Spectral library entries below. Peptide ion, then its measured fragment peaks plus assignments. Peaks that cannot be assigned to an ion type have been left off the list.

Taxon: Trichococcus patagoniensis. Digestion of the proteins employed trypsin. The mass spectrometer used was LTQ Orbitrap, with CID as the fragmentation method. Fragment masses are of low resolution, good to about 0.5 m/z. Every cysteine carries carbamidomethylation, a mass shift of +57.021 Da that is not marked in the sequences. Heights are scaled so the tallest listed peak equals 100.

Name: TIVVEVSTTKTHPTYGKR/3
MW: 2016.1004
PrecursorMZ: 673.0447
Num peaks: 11
413.24 2 b4
601.88 41 y16^3
645.30 6 y11^2
648.83 6 b12^2
721.22 16 y6
722.41 3 y6 isotope
738.51 24 y13^2
802.85 31 y14^2
852.37 40 y15^2
902.14 100 y16^2
922.09 11 b17^2
Reliability: near certain

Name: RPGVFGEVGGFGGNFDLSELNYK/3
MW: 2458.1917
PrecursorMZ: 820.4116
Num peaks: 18
552.47 34 b11^2
609.52 66 b13^2
641.42 22 y11-18^2
666.36 78 y5 or b14^2
739.96 100 b15^2
752.21 31 y13^2
753.21 67 y6
781.22 34 y14^2
797.36 59 b16^2
853.83 63 b17^2
866.48 49 y7
899.36 44 b9
962.05 91 b19^2
981.41 82 y8
982.41 46 y8 isotope
1103.38 78 y21^2 or b11
1157.20 33 b22^2
1331.57 28 b14
Reliability: near certain